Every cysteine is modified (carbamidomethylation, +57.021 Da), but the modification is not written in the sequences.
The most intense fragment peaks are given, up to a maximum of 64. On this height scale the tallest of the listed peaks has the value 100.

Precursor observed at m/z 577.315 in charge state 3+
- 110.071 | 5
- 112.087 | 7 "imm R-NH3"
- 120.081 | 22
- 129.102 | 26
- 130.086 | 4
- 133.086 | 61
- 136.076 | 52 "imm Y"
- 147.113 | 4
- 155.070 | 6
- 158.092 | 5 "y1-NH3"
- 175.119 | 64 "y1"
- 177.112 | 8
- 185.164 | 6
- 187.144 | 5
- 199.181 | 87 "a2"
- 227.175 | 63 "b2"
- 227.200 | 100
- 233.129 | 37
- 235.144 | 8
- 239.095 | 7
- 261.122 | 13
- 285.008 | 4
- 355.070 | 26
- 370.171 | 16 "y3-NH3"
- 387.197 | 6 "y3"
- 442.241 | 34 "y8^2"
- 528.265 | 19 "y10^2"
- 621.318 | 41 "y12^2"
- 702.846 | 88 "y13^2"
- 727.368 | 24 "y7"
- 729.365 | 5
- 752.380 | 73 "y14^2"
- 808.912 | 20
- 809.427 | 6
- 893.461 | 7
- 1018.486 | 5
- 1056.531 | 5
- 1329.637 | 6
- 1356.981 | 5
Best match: LLVYSVGDRPSGVPDR
Confidence: 0.99
Calculated monoisotopic mass: 1728.9159 Da; Share of listed intensity explained: 59%; Bond coverage: 8 of 15; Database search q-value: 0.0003; Observed mass: 1728.923 Da; Stretches of unproven order: S5-V6, G7-D8, P10-V13, P14-D15

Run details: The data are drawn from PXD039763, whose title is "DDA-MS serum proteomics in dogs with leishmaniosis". Organism: Canis lupus familiaris. Recorded for this sample: material: serum; extract: SCX elution 100 mM NH4HCO3. Protein digestion was performed with trypsin. Spectra from Q Exactive.